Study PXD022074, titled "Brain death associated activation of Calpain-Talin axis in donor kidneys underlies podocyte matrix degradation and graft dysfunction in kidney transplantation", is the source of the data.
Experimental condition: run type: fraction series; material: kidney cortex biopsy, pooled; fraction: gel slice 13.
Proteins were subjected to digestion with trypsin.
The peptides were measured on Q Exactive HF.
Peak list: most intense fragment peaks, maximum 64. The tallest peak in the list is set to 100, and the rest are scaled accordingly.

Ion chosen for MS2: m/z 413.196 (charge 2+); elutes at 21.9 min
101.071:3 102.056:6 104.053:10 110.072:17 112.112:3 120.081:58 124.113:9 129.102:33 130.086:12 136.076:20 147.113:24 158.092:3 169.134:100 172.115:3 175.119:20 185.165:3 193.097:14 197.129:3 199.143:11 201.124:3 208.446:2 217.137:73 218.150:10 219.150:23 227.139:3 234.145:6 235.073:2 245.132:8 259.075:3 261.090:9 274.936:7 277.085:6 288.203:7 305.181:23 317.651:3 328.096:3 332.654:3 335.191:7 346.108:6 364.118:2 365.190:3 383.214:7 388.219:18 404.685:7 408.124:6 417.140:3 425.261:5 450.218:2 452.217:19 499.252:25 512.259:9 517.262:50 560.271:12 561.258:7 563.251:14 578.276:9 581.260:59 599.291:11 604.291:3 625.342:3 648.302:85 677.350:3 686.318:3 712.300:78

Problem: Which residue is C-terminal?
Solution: The residue is lysine (K).

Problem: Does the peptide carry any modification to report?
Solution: Yes. To be listed: oxidation on M4.

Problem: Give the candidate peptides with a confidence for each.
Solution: IMEM(+15.99)SAK
Assignment confidence: near certain, 99%

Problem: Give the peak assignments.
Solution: 147.113: y1+ +K, 218.150: y2+ +A, 305.181: y3+ +S, 452.217: y4+ +M(+15.99), 581.260: y5+ +E, 712.300: y6+ +M, 245.132: b2+ +IM, 129.102: y1-H2O+, 130.086: y1-NH3+, 201.124: y2-NH3+, 388.219: y4-CH4SO+, 517.262: y5-CH4SO+, 563.251: y5-H2O+, 648.302: y6-CH4SO+, 217.137: a2+, 404.685: precursor-NH3++, 346.108: EM(+15.99)S-H2O internal, 364.118: EM(+15.99)S internal, 408.124: MEM(+15.99) internal, 102.056: imm. E, 104.053: imm. M

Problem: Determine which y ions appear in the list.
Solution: y1, y2, y3, y4, y5 and y6.

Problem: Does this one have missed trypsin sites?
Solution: No missed cleavages.

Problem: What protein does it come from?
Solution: 4-trimethylaminobutyraldehyde dehydrogenase (ALDH9A1, P49189), residues 240 to 246.